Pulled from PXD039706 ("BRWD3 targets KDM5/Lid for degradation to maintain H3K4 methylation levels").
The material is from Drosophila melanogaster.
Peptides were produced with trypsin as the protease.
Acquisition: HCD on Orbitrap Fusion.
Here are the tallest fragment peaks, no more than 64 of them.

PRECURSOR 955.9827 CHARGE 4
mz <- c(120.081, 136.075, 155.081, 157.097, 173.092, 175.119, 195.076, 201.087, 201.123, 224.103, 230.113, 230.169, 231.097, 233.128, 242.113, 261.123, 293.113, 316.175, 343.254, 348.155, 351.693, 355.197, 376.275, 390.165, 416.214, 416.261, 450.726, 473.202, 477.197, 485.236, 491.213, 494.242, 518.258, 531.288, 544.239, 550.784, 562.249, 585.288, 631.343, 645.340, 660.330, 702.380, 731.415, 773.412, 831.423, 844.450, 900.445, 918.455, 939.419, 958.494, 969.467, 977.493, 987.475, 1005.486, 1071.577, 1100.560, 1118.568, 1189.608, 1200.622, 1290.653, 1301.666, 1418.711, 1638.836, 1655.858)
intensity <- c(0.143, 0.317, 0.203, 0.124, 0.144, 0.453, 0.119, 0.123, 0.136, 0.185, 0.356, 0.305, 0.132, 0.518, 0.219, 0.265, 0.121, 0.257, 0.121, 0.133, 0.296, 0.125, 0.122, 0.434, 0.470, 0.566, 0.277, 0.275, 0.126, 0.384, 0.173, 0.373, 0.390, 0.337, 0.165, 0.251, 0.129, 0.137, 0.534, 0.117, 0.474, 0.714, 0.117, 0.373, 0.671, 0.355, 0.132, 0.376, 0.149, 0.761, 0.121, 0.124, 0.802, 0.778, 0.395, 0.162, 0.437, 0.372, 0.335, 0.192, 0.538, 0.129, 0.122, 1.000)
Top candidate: (tmt)-C(cam)QLAESSLATQVSPYETAPGSLTELNAIEDQLR
Conf.: very high, 99%
Chemical formula: C160[13C]4H267N42[15N]O59S | Theoretical neutral mass: 3819.9040 Da | Mass error: -0.6 ppm | Share of listed intensity explained: 83% | Bond coverage: 21 of 32 | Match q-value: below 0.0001 | Protein match: non-specific serine/threonine protein kinase (sti, M9PI41) | Protein positions: 760-792 | Order taken from the database: C1-Q2, V12-A18, P19-L22, Q31-L32
Peak identities:
y1	175.119
y3	416.261
y4	531.288
y5	660.330
y6	773.412
y7	844.450
y8	958.494
y9	1071.577
y10	1200.622
y11	1301.666
y15	1655.858
b2	518.258
b3	631.343
b4	702.380
b5	831.423
b6	918.455
b7	1005.486
b8	1118.568
b9	1189.608
b10	1290.653
b11	1418.711
y15-NH3	1638.836
b6-H2O	900.445
b7-H2O	987.475
b8-H2O	1100.560
a7	977.493
int(PG)	155.081
int(AT)	173.092
int(AE)	201.087
int(SL)	201.123
int(PGS-H2O)	224.103
int(TQ)	230.113
int(ET)	231.097
int(PY-CO)	233.128
int(PGS)	242.113
int(PY)	261.123
int(YE)	293.113
int(SPY)	348.155
int(PGSL)	355.197
int(PYE)	390.165
int(TQVS)	416.214
int(SPYE)	477.197
int(PYET)	491.213
int(PYETA)	562.249
int(PGSLTE)	585.288
Y immonium	136.075
whole tag	230.169